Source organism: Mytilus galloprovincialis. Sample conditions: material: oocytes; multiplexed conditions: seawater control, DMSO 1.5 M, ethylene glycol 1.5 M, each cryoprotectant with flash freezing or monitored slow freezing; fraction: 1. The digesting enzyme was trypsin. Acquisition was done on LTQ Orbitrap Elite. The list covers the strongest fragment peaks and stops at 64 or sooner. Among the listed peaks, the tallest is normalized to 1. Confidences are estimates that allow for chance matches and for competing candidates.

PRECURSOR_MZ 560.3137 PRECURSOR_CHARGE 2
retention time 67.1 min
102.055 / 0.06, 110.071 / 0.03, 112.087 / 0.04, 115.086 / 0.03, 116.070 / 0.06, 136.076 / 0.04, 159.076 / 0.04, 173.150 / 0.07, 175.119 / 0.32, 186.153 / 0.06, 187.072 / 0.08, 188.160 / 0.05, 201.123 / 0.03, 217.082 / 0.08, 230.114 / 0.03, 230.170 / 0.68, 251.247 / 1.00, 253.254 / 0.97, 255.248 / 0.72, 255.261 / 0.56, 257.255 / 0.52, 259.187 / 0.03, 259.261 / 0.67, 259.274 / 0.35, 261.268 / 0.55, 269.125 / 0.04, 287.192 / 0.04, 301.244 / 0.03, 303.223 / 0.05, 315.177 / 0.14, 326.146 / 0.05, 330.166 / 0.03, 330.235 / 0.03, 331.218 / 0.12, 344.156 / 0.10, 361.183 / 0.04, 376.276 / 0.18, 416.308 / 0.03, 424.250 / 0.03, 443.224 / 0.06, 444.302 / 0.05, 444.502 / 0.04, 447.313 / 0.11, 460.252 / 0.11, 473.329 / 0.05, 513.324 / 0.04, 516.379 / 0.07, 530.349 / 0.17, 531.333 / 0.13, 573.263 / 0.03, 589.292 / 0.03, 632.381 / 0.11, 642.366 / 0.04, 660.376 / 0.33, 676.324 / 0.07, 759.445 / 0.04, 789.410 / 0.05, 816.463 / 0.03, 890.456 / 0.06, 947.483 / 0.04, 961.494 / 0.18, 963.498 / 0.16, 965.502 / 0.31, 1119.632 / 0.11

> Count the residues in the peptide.
Residue count: 8.

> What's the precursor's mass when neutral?
Neutral mass = 2 × (m/z − 1.00728) = 1118.613 Da.

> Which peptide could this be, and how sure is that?
[TMT6plex]-TISEVGER
Match confidence: 99%

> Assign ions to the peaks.
230.17 -> cleaved tag, 660.38 -> b4, 175.12 -> y1, 531.33 -> b3, 331.22 -> b1, 632.38 -> a4, 460.25 -> y4, 344.16 -> y3-17, 676.32 -> y6, 102.06 -> imm. E, 443.22 -> y4-17, 444.30 -> b2, 789.41 -> y7, 303.22 -> a1, 759.45 -> b5, 361.18 -> y3, 642.37 -> b4-18, 513.32 -> b3-18, 112.09 -> imm. R-17, 816.46 -> b6, 589.29 -> y5, 416.31 -> a2

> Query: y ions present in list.
y1, y3, y4, y5, y6 and y7.

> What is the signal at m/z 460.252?
The signal at m/z 460.252 is annotated y4: the last 4 residues (VGER), charge 1+.

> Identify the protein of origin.
Heterogeneous nuclear ribonucleoprotein L (MGAL_10B087621, A0A8B6DVD9), residues 601 to 608 (shared; other genes: 1).

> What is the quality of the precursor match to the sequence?
The m/z calculates to 560.3140, so the error is -0.5 ppm.